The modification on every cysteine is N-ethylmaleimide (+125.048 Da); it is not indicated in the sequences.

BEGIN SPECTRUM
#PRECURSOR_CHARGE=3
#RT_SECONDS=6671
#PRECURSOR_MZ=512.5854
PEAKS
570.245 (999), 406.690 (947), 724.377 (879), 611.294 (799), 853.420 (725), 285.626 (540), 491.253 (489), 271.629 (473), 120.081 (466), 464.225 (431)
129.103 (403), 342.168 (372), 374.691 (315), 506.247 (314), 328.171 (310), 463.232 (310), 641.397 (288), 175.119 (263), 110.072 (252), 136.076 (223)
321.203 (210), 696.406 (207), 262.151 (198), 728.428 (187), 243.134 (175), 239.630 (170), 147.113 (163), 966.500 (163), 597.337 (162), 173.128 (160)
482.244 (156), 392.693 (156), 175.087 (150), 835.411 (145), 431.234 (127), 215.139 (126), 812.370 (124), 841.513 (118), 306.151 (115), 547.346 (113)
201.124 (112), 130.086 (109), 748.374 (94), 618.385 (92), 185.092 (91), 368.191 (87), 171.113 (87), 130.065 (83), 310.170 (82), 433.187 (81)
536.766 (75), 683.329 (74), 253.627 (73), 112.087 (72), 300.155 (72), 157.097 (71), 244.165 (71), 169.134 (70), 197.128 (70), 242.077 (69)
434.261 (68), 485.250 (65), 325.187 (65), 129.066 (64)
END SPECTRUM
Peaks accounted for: imm(H) at 110.072, imm(R-NH3) at 112.087, imm(F) at 120.081, y1 at 175.119, int. LE-CO at 215.139, int. LE at 243.134, y2 at 262.151, b4++ at 285.626, y4++ at 306.151, b5++ at 342.168, b6++ at 406.690, b3 at 433.187, b7++ at 463.232, y3 at 464.225, precursor-CH4SO+++ at 491.253, b4-CH4SO at 506.247, b8++ at 536.766, b4 at 570.245, y4 at 611.294, b5 at 683.329, y5 at 724.377, b6-CH4SO at 748.374, b6 at 812.370, y6-H2O at 835.411, y6 at 853.420, y7 at 966.500
Candidate: M[Oxidation]REHLELFW[Oxidation]SR
Certainty: 90%
Molecular formula: C68H102N20O19S; Mass error: -0.5 ppm; Explained intensity: 62%; Bond coverage: 8 of 10; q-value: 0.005; Organism: Drosophila melanogaster

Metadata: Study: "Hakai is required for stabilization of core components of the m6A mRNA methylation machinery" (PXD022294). Origin (species): Drosophila melanogaster. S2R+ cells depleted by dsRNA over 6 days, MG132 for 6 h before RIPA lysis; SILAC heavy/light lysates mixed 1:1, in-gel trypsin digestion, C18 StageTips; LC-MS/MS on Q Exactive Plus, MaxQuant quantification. Conditions of this sample: strain: S2R+; material: cells; genotype: control knockdown (lacZ dsRNA). The enzyme used for digestion was trypsin. Note that the data were acquired on Q Exactive Plus with HCD fragmentation.